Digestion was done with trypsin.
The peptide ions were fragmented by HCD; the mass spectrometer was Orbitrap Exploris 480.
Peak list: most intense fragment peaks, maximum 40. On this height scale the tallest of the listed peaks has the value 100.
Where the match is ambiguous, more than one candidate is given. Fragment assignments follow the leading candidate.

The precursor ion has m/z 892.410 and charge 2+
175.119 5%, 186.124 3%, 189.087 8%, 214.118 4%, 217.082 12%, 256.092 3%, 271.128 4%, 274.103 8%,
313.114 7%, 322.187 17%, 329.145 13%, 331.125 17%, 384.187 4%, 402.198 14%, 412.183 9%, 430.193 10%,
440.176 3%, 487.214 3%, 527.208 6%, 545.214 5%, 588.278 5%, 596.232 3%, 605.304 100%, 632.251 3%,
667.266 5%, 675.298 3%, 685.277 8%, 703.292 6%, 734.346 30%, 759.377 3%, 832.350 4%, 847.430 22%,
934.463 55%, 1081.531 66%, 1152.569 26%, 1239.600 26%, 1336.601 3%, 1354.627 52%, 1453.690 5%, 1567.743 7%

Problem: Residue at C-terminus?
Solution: The residue is arginine (R).

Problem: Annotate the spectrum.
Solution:
mz,ion
175.119,y1
322.187,y2
605.304,y5
734.346,y6
847.430,y7
934.463,y8
1081.531,y9
1152.569,y10
1239.600,y11
1354.627,y12
1453.690,y13
1567.743,y15
217.082,b2
274.103,b3
331.125,b4
430.193,b5
632.251,b7
703.292,b8
588.278,y5-NH3
256.092,b3-H2O
313.114,b4-H2O
412.183,b5-H2O
527.208,b6-H2O
685.277,b8-H2O
832.350,b9-H2O
189.087,a2
402.198,a5
675.298,a8
214.118,internal-GGV
329.145,internal-GGVD

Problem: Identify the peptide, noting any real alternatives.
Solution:
#1 SEGGVDSAFSLEPGEFR	firm, 99%